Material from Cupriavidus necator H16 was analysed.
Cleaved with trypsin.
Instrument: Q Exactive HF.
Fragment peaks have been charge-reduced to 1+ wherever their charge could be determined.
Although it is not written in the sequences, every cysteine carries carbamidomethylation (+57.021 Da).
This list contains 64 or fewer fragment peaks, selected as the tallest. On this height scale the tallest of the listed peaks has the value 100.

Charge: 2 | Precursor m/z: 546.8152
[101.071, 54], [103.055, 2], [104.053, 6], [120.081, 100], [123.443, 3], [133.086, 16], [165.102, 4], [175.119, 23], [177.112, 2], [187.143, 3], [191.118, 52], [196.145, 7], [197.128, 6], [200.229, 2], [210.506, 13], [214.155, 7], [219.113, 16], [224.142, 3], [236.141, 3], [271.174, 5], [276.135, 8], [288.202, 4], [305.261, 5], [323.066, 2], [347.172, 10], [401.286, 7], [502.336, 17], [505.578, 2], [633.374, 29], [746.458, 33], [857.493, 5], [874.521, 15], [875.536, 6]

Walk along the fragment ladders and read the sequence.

The precursor sits at m/z 546.8152 with charge 2+, so the neutral mass is 1091.616 Da.

y series, read from the C-terminus, starting from water plus a proton (19.018):
y1 175.119: +156.101 = R
y2 288.202: +113.083 = L/I
y3 401.286: +113.084 = L/I
y4 502.336: +101.050 = T
y5 633.374: +131.038 = M
y6 746.458: +113.084 = L/I
y7 874.521: +128.063 = Q
The whole peptide (MH+) lies 218.10 above the last y ion, matching a gap consistent with A + F

Start at 1.007 (a proton) and follow the b series from the N-terminus:
b2 219.113: +218.106 = a gap consistent with A + F
b3 347.172: +128.059 = Q

Result: {218.106}QLMTLLR, incomplete where a mass is shown. I and L are not distinguished.

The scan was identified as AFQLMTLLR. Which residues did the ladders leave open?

- AF: calculated 218.106, observed 218.106
Calculated mass 1091.616 Da; observed 1091.616 Da.

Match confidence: almost certain, 99%
Assigned peaks:
immonium Q 101.071
immonium M 104.053
immonium F 120.081
y1 175.119
a2 191.118
b2 219.113
y2-NH3 271.174
internal FQ 276.135
y2 288.202
b3 347.172
y3 401.286
y4 502.336
y5 633.374
y6 746.458
y7-NH3 857.493
y7 874.521